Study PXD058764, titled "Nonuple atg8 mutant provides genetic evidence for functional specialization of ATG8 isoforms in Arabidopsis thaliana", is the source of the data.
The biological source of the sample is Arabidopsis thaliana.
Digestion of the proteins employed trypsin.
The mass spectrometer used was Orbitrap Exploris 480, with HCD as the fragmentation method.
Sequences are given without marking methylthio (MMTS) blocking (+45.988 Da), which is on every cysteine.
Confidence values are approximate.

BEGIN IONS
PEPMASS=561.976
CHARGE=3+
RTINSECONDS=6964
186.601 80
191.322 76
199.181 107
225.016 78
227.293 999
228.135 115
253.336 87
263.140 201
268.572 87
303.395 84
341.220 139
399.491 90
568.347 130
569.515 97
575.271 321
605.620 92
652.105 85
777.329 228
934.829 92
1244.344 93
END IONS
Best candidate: NLLQVLLISDPDTDK - fairly high
Modified residues: none
Chemical formula: C74H126N18O26
Monoisotopic mass: 1682.9091 Da
Cleavages seen: 5 of 14
Measured neutral mass: 1682.906 Da
Order not fixed by the main ion series: N1-L2, Q4-V5, S9-D10, P11-K15
What each peak is:
b2+ 228.135
b3+ 341.220
b5+ 568.347
y5+ 575.271
y7+ 777.329